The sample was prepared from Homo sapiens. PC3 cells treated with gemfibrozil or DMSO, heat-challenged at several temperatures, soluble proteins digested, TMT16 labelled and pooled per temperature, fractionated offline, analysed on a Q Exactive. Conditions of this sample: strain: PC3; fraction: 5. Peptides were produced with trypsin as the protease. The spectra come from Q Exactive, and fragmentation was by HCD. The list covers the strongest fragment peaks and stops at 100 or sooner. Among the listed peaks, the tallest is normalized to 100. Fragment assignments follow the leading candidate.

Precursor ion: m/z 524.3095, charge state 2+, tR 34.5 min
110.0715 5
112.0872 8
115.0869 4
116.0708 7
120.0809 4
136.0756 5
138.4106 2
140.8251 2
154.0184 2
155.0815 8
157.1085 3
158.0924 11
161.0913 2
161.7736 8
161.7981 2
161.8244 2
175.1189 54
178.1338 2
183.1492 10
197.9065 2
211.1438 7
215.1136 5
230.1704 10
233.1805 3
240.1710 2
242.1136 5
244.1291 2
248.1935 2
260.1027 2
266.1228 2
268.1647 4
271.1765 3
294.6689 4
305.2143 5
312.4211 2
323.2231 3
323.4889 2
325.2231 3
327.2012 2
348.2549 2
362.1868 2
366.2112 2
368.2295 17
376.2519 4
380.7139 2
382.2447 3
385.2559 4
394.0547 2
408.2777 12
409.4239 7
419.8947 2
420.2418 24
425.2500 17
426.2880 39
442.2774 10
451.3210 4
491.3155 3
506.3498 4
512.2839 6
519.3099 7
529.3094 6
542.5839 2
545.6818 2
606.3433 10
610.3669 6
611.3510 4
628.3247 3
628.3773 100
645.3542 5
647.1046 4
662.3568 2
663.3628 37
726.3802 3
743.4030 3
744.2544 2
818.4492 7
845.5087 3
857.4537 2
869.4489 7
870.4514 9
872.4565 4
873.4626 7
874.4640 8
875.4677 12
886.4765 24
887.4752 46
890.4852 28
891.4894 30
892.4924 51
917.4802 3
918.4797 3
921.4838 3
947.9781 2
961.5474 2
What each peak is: [(628.38, "y6"), (175.12, "y1"), (663.36, "b4"), (420.24, "b1"), (368.23, "y3-NH3"), (425.25, "y4-NH3"), (158.09, "y1-NH3"), (606.34, "b3"), (442.28, "y4"), (112.09, "imm R-NH3"), (519.31, "b2"), (512.28, "y5-NH3"), (529.31, "y5"), (610.37, "y6-H2O"), (242.11, "int. SGP"), (305.21, "cleaved tag"), (645.35, "b4-H2O"), (268.16, "int. GPL"), (611.35, "y6-NH3"), (385.26, "y3"), (157.11, "y1-H2O"), (491.32, "a2"), (271.18, "y2-NH3"), (244.13, "int. VSG")]
Putative peptide: [TMTpro]-DVSGPLR (confidence 95%)
Mods: a TMTpro tag on the N-terminus
Error: -0.0 ppm
Share of listed intensity explained: 43%
Bond coverage: 5 of 6
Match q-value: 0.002
From protein: Na(+)/H(+) exchange regulatory cofactor NHE-RF2 (NHERF2, Q15599)
Residues: 139-145
Protein's organism: Homo sapiens